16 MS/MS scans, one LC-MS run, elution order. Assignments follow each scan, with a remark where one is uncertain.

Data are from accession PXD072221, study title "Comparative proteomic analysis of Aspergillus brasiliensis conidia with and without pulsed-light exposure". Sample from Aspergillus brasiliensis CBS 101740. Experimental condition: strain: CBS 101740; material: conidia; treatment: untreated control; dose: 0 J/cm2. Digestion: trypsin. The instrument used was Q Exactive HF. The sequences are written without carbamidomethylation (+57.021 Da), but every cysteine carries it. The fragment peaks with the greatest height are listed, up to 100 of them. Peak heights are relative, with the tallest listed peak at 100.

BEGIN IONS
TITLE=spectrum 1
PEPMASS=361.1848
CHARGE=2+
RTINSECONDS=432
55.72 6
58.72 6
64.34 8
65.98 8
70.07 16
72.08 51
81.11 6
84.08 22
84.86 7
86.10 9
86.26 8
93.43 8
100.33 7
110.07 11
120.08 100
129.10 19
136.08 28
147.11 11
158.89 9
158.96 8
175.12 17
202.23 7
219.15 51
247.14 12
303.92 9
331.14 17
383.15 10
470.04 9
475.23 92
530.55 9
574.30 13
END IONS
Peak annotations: y_1 175.12, y_5 475.23, y_6 574.30, b_2 247.14, a_2 219.15, immonium V 72.08, immonium F 120.08
Rank 1: FVGGGER - 40%
Observed mass: 720.355 Da

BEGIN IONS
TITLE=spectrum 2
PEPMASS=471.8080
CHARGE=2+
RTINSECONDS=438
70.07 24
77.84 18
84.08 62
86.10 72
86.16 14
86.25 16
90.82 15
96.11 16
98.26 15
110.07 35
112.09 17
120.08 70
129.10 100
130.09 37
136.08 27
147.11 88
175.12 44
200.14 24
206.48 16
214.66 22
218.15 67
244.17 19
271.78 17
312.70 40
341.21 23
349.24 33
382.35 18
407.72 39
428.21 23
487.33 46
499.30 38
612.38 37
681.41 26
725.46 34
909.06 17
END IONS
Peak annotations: y_1 147.11, y_2 218.15, b_4 499.30, b_5 612.38, b_6 725.46, y_1-18 129.10, y_1-17 130.09, y_2-18 200.14, immonium K-17 84.08, immonium L/I 86.10, immonium R-17 112.09
Rank 1: KRVDIIAK - 85%
Theoretical neutral mass: 941.6022 Da
Bonds covered: 4 of 7
Observed mass: 941.601 Da
Order taken from the database: K1-D4

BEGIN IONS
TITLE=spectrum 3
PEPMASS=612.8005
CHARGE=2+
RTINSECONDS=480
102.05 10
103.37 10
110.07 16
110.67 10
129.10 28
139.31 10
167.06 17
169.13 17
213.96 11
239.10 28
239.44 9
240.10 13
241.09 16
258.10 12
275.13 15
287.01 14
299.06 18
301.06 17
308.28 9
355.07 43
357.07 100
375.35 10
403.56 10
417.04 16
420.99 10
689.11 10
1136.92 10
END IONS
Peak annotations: no assignments
Rank 1: none found
Observed mass: 1223.586 Da

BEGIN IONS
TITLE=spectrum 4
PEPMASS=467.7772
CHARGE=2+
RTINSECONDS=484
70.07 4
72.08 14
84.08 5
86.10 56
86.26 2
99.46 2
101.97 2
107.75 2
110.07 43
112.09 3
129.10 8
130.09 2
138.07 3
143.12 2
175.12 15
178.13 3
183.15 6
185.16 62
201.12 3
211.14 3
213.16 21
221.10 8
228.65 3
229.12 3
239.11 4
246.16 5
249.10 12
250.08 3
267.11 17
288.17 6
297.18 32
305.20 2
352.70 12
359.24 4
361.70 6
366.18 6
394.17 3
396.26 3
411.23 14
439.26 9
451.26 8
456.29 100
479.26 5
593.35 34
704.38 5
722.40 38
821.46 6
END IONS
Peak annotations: no assignments
Rank 1: none found
Observed mass: 933.540 Da

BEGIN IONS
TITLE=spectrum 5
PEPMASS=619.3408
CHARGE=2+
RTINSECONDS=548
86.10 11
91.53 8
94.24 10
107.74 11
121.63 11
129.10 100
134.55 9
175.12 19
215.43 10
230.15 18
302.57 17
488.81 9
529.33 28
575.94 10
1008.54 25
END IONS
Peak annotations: y_8 1008.54, b_2 230.15, y_1-18 129.10, immonium L/I 86.10
Rank 1: KTDGFILCRK - 60%
Observed mass: 1236.667 Da

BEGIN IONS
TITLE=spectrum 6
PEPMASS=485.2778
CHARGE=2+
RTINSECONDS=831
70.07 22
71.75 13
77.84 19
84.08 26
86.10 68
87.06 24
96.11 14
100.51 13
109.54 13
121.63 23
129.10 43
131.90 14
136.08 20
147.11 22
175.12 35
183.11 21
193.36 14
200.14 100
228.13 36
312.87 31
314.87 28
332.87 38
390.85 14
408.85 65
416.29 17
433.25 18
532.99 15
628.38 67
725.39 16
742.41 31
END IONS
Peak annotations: y_1 175.12, y_3 416.29, y_5 628.38, y_6 742.41, b_2 228.13, y_6-17 725.39, a_1 87.06, a_2 200.14, immonium P 70.07, immonium K-17 84.08, immonium L/I 86.10
Rank 1: NLNPDKLR - 70%
Observed mass: 968.541 Da

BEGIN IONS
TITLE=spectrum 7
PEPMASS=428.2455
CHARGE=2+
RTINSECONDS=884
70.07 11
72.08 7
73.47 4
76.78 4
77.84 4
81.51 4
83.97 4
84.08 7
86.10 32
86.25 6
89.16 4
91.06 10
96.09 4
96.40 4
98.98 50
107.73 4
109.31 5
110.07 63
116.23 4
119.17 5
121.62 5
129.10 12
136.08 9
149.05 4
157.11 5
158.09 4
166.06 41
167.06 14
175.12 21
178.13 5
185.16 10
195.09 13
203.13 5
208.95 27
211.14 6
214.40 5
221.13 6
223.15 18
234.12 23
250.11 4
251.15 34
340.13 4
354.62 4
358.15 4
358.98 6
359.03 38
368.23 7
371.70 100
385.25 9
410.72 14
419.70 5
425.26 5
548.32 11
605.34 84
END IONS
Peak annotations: y_1 175.12, y_3 385.25, y_4 548.32, y_5 605.34, y_6(2+) 371.70, b_2 251.15, y_1-18 157.11, y_1-17 158.09, y_3-17 368.23, a_2 223.15, int. HG 195.09, int. PL 211.14, int. HGY 358.15, immonium P 70.07, immonium L/I 86.10, immonium H 110.07, immonium Y 136.08
Rank 1: IHGYPLR - 85%
Theoretical neutral mass: 854.4763 Da
Bonds covered: 5 of 6
Observed mass: 854.476 Da
Order taken from the database: P5-L6

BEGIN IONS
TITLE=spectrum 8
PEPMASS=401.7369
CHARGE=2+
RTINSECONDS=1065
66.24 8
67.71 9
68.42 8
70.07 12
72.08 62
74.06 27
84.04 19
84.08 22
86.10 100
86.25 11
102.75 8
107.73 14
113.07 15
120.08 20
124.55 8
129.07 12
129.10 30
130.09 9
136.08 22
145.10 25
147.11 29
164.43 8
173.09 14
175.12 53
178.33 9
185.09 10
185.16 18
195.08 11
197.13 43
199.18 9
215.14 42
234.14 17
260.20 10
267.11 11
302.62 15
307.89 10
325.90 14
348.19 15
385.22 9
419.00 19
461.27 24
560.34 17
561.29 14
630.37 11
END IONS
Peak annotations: y_1 147.11, y_2 234.14, y_3 348.19, y_4 461.27, y_5 560.34, y_1-18 129.10, y_1-17 130.09, a_2 215.14, immonium V 72.08, immonium E-18 84.04, immonium K-17 84.08, immonium L/I 86.10
Rank 1: EIVLNSK - 90%
Theoretical neutral mass: 801.4596 Da
Bonds covered: 5 of 6
Observed mass: 801.459 Da
Order taken from the database: E1-I2

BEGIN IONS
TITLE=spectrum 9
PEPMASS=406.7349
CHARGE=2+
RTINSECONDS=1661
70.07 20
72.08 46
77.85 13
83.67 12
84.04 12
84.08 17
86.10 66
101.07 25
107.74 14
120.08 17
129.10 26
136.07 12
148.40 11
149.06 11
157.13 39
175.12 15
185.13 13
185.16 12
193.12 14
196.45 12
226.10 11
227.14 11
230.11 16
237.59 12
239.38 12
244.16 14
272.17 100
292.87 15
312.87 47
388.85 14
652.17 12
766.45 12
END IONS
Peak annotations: no assignments
Rank 1: no confident match
Observed mass: 811.455 Da

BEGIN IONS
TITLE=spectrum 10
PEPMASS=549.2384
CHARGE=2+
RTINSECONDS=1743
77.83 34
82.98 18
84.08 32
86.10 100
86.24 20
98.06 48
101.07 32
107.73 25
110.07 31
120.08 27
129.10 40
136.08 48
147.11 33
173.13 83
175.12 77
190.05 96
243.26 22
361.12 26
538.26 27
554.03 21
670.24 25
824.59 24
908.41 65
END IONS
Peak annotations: y_1 175.12, y_4 538.26, y_8 908.41, b_1 190.05, b_3 361.12, immonium Q 101.07, immonium F 120.08
Rank 1: (ac)-M(ox)NGAQFTDR - 55%
Observed mass: 1096.462 Da

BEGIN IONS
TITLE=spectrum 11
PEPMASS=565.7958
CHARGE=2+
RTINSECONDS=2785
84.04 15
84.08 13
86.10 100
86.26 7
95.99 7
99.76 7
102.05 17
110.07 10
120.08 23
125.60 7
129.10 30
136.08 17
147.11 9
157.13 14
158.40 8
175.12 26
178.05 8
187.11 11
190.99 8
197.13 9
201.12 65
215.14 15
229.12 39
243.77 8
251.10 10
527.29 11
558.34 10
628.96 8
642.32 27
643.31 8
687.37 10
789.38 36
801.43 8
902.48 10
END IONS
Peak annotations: y_1 147.11, y_5 527.29, y_6 642.32, y_7 789.38, y_8 902.48, b_2 229.12, y_1-18 129.10, a_2 201.12, immonium K-17 84.08, immonium L/I 86.10, immonium H 110.07, immonium F 120.08
Rank 1: DLLFDATHAK - 95%
Theoretical neutral mass: 1129.5768 Da
Bonds covered: 5 of 9
Observed mass: 1129.577 Da
Order taken from the database: D1-L2, A6-A9

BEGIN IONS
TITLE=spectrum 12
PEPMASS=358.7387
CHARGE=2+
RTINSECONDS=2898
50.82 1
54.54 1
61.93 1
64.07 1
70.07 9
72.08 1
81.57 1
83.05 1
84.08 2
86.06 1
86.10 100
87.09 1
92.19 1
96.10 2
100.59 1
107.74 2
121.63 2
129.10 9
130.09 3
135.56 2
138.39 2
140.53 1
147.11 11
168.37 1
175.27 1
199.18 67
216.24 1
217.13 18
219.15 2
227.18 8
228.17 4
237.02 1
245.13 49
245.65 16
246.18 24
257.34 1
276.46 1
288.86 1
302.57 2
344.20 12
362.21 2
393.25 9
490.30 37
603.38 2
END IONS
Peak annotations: no assignments
Rank 1: not identified
Observed mass: 715.463 Da

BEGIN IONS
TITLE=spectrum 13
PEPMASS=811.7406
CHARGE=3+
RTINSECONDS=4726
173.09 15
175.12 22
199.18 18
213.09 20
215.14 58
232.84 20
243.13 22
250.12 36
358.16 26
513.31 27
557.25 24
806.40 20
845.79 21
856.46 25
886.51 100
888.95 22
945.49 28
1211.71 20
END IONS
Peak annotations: no assignments
Rank 1: unknown
Observed mass: 2432.200 Da

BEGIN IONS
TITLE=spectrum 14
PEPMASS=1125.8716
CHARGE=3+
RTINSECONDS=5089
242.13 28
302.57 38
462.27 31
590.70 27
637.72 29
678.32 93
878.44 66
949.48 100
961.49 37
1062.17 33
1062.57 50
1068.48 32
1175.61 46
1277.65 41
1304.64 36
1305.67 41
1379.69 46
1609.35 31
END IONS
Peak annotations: y_6 678.32, y_8 878.44, y_9 949.48, y_10 1062.57, y_12 1277.65
Rank 1: EATVSDSDKPYSEVLDNFTSQLASLSLEDSK - 60%
Observed mass: 3374.593 Da

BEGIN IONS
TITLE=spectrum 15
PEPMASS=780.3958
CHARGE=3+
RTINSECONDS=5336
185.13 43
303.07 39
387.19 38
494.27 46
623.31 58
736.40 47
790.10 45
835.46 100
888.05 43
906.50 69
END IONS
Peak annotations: y_4 494.27, y_5 623.31, y_6 736.40, y_7 835.46, y_8 906.50
Rank 1: M(ox)SEQLLEASDLSLAVLETAFR - 90%
Theoretical neutral mass: 2338.1726 Da
Bonds covered: 5 of 20
Observed mass: 2338.166 Da
Order taken from the database: M1-L13, T18-R21

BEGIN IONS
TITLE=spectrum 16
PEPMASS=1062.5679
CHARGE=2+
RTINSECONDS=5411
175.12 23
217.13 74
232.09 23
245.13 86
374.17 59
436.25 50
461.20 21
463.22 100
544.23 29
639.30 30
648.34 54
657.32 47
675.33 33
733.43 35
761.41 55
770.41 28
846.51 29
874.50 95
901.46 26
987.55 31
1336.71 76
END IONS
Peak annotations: y_4 463.22, y_8 901.46, y_13 1336.71, b_3 232.09, b_5 461.20, b_7 675.33, b_6-18 544.23, b_7-18 657.32, b_8-18 770.41, int. PFE 374.17, int. PAGPL 436.25
Rank 1: SGSTQTIIPAGPLPDILPFEA - 90%
Theoretical neutral mass: 2123.1150 Da
Bonds covered: 6 of 20
Observed mass: 2123.121 Da
Order taken from the database: S1-S3, T4-Q5, T6-I7, P9-L13, P14-L17, P18-A21